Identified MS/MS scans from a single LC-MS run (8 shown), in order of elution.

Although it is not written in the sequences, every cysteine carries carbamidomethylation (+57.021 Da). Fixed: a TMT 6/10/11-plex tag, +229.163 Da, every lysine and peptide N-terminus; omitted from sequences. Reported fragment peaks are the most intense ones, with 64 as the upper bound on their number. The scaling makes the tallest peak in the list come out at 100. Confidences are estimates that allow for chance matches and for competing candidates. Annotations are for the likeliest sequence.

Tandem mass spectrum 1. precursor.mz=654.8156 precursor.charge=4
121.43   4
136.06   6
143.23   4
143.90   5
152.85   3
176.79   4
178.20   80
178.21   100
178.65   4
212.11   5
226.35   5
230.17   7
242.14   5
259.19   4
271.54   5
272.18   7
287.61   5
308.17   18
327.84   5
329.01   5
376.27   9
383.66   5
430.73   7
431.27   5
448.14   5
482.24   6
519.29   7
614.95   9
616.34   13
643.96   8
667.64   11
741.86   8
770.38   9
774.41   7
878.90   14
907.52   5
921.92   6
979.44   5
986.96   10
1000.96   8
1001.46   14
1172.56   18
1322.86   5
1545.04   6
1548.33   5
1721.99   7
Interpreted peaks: tag ion 230.17, b4++ 308.17, b7++ 430.73, b13+++ 482.24, y5+ 519.29, b17+++ 614.95, y6+ 616.34, b18+++ 643.96, b19+++ 667.64, y15++ 741.86, y16++ 770.38, y8+ 774.41, y18++ 878.90, b17++ 921.92, b19++ 1000.96, y21++ 1001.46, y12+ 1172.56
Leading candidate: RGGDTGSGCGPGRPEGDSAPAATTR
Estimated confidence: probable
Next best: none close
Mass error: +0.9 ppm | Neutral mass: 2615.233 Da

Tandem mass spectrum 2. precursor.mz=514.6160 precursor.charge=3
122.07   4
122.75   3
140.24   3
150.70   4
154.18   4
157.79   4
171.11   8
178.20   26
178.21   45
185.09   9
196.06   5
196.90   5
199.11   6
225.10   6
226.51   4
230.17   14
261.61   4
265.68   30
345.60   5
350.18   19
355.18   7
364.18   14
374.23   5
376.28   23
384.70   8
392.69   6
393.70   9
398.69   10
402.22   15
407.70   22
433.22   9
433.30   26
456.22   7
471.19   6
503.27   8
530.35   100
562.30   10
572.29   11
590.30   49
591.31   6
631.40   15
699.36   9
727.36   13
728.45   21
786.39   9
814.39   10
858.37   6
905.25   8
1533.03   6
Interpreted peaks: internal PT-CO 171.11, internal SP 185.09, internal PT 199.11, internal SH 225.10, tag ion 230.17, y3++ 265.68, b5-H2O++ 355.18, b5++ 364.18, a2+ 374.23, y1+ 376.28, b6-H2O++ 398.69, b2+ 402.22, b6++ 407.70, y2+ 433.30, b7++ 456.22, b3+ 503.27, y3+ 530.35, y9-NH3++ 562.30, b4-H2O+ 572.29, b4+ 590.30, y4+ 631.40, a5+ 699.36, b5+ 727.36, y5+ 728.45, a6+ 786.39, b6+ 814.39
Leading candidate: GDTSHSPTPGK
Estimated confidence: confident
Next best: none close
Mass error: +0.7 ppm | Neutral mass: 1540.826 Da

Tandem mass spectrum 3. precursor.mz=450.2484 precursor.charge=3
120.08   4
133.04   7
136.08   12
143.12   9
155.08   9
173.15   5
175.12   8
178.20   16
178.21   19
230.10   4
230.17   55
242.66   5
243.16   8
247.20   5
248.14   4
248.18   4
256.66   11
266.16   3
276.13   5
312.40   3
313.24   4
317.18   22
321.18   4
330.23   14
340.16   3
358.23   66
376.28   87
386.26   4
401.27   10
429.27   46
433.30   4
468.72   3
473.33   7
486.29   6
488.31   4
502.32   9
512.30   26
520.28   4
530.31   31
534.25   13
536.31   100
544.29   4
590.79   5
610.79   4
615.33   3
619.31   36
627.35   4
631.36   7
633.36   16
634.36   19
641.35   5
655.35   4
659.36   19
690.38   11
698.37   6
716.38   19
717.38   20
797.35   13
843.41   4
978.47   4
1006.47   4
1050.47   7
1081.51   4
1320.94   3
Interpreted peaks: immonium C(cam) 133.04, internal GP 155.08, tag ion 230.17, y3++ 317.18, a1+ 330.23, b1+ 358.23, y1+ 376.28, a2+ 401.27, b2+ 429.27, a3+ 502.32, b3-H2O+ 512.30, b3+ 530.31, y2+ 536.31, a4+ 631.36, y3+ 633.36, b4-H2O+ 641.35, b4+ 659.36, y4+ 690.38, b5-H2O+ 698.37, b5+ 716.38
Leading candidate: QATEGPCK
Estimated confidence: confident
Next best: none close
Mass error: +0.8 ppm | Neutral mass: 1347.723 Da

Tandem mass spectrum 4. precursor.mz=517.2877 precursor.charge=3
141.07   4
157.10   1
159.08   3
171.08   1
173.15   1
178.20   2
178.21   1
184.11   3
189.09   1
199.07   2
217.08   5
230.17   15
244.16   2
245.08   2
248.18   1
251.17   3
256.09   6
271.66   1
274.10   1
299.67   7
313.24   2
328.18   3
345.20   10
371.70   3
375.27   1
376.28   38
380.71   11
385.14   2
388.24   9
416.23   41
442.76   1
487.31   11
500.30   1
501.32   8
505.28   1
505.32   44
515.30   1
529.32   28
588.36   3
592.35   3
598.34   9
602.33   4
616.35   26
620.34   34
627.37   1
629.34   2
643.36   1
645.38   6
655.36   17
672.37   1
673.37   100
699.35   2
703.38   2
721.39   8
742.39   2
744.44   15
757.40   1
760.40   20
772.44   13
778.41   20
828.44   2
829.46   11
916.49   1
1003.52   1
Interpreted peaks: internal GT-H2O 141.07, internal GV 157.10, internal GT 159.08, internal TD-CO 189.09, internal TD-H2O 199.07, internal TD 217.08, tag ion 230.17, y2-H2O++ 244.16, internal DE 245.08, internal GTD-H2O 256.09, internal GTD 274.10, b1+ 345.20, y1+ 376.28, y5-H2O++ 380.71, a2+ 388.24, b2+ 416.23, y2-H2O+ 487.31, a3+ 501.32, y2+ 505.32, b3+ 529.32, a4+ 588.36, b4-H2O+ 598.34, y3-H2O+ 602.33, b4+ 616.35, y3+ 620.34, a5+ 645.38, b5-H2O+ 655.36, b5+ 673.37, y4-H2O+ 703.38, y4+ 721.39, a6+ 744.44, y5-H2O+ 760.40, b6+ 772.44, y5+ 778.41, b7+ 829.46, y7-H2O+ 916.49, y8-H2O+ 1003.52
Leading candidate: DAISGVGTDEK
Estimated confidence: confident
Next best: none close
Mass error: +0.8 ppm | Neutral mass: 1548.841 Da

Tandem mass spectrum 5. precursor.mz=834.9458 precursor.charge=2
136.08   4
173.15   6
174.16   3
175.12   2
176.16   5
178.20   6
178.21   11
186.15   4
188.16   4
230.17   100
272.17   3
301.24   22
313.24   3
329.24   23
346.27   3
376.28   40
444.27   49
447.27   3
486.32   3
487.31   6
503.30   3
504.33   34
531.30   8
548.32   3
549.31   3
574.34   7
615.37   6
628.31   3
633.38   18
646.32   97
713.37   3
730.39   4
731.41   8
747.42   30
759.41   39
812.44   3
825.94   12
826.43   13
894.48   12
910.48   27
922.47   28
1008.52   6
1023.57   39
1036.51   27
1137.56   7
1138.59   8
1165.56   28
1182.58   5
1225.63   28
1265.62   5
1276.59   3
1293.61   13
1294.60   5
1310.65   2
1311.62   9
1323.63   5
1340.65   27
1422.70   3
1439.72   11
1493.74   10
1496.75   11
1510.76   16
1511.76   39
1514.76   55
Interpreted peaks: immonium Y 136.08, tag ion 230.17, a1+ 301.24, b1+ 329.24, y1+ 376.28, b2+ 444.27, y2-H2O+ 486.32, y2-NH3+ 487.31, a3+ 503.30, y2+ 504.33, b3+ 531.30, y3-H2O+ 615.37, b4-H2O+ 628.31, y3+ 633.38, b4+ 646.32, y4-NH3+ 730.39, a5+ 731.41, y4+ 747.42, b5+ 759.41, parent-H2O++ 825.94, parent-NH3++ 826.43, a6+ 894.48, y5+ 910.48, b6+ 922.47, a7+ 1008.52, y6+ 1023.57, b7+ 1036.51, a8+ 1137.56, y7+ 1138.59, b8+ 1165.56, y8+ 1225.63, a9+ 1265.62, b9-NH3+ 1276.59, b9+ 1293.61, y9-NH3+ 1323.63, y9+ 1340.65
Leading candidate: VDSDLYNEQK
Estimated confidence: confident
Next best: none close
Mass error: -0.1 ppm | Neutral mass: 1667.877 Da

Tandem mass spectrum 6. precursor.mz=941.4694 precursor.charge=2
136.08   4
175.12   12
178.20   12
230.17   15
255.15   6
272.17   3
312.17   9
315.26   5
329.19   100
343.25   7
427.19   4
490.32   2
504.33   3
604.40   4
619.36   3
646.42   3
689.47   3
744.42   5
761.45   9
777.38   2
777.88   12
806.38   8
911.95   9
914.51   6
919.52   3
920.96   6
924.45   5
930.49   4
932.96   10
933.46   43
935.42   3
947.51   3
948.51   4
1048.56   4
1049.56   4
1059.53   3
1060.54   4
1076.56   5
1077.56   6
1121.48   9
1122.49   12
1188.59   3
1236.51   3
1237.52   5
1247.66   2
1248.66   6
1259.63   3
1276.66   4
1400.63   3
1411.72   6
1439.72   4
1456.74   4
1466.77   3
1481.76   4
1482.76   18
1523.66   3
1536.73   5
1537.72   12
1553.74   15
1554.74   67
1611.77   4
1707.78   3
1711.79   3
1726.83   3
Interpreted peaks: immonium Y 136.08, y1+ 175.12, tag ion 230.17, y2-NH3+ 255.15, y2+ 272.17, y3-NH3+ 312.17, a1+ 315.26, y3+ 329.19, b1+ 343.25, y4-NH3+ 427.19, b2+ 490.32, b3+ 646.42, b4-NH3+ 744.42, b4+ 761.45, b12++ 777.38, y8+ 806.38, a6+ 919.52, b6-NH3+ 930.49, y9+ 935.42, b6+ 947.51, a7+ 1048.56, a7+ 13C 1049.56, b7-NH3+ 1059.53, b7-NH3+ 13C 1060.54, b7+ 1076.56, b7+ 13C 1077.56, y11+ 1121.48, y11+ 13C 1122.49, y12+ 1236.51, b12+ 1553.74
Leading candidate: IFRDGEEAGAYDGPR
Estimated confidence: confident
Next best: none close
Mass error: +1.2 ppm | Neutral mass: 1880.924 Da

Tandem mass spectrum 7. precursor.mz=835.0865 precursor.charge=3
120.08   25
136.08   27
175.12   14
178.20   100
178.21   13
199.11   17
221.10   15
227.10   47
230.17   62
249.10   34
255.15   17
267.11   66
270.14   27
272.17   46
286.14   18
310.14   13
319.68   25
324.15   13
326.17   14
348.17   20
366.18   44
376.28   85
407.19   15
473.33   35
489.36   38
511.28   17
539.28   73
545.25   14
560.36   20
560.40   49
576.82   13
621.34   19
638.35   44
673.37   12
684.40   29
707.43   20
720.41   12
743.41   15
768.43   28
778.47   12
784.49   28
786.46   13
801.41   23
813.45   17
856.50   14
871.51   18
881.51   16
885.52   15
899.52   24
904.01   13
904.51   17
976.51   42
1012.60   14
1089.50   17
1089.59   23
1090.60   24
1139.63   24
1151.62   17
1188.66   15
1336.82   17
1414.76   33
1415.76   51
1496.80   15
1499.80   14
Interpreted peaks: immonium Y 136.08, y1+ 175.12, tag ion 230.17, y2-NH3+ 255.15, b3++ 270.14, y2+ 272.17, b4++ 319.68, internal PEV 326.17, a3+ 511.28, b3+ 539.28, b7++ 545.25, b4+ 638.35, y6+ 684.40, b5+ 801.41, y7+ 813.45, y8+ 976.51, b7+ 1089.50, y9+ 1089.59, y9+ 13C 1090.60, y10+ 1188.66, y12+ 1414.76, y12+ 13C 1415.76
Leading candidate: DGHVYCQPEVLYEGLELPR
Estimated confidence: confident
Next best: none close
Mass error: -1.6 ppm | Neutral mass: 2502.238 Da

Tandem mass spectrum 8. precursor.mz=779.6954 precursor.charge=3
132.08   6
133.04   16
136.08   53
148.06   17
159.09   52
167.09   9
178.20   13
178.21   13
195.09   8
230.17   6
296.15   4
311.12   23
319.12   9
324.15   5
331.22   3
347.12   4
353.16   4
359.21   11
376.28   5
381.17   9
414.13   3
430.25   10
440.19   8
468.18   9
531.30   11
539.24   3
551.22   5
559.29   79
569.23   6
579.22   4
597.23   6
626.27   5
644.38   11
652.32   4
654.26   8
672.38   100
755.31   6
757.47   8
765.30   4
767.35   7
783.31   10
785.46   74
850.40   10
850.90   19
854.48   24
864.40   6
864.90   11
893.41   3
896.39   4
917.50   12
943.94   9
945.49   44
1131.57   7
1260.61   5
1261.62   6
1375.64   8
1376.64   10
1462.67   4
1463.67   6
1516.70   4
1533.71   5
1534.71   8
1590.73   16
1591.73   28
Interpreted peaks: immonium C(cam) 133.04, immonium Y 136.08, y1+ 148.06, immonium W 159.09, internal GH-CO 167.09, internal GH 195.09, tag ion 230.17, internal HW-CO 296.15, y2+ 311.12, internal CW-CO 319.12, internal HW 324.15, a1+ 331.22, internal CW 347.12, internal SAGH 353.16, b1+ 359.21, internal GHW 381.17, b2+ 430.25, a3+ 531.30, y9++ 539.24, b3+ 559.29, a4+ 644.38, b4+ 672.38, a5+ 757.47, b5+ 785.46, b13++ 864.40, b13++ 13C 864.90, a6+ 917.50, b6+ 945.49, b7+ 1131.57, b8+ 1260.61, b8+ 13C 1261.62, b9+ 1375.64, b9+ 13C 1376.64, b10+ 1462.67, b10+ 13C 1463.67, b11+ 1533.71, b11+ 13C 1534.71, b12+ 1590.73, b12+ 13C 1591.73
Leading candidate: EAELLCWEDSAGHWLYE
Estimated confidence: confident
Next best: none close
Mass error: +0.9 ppm | Neutral mass: 2336.064 Da

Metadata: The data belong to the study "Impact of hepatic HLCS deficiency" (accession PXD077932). The sample was obtained from Mus musculus. Conditions of this sample: run type: fraction series; material: liver; genotype: Hlcs floxed; time: 24 h fasted; tmt mix: eGFP-injected control and iCre-injected Hlcs liver knockout; fraction: 17. Protease: trypsin. The mass spectrometer used was Orbitrap Fusion Lumos, with HCD as the fragmentation method.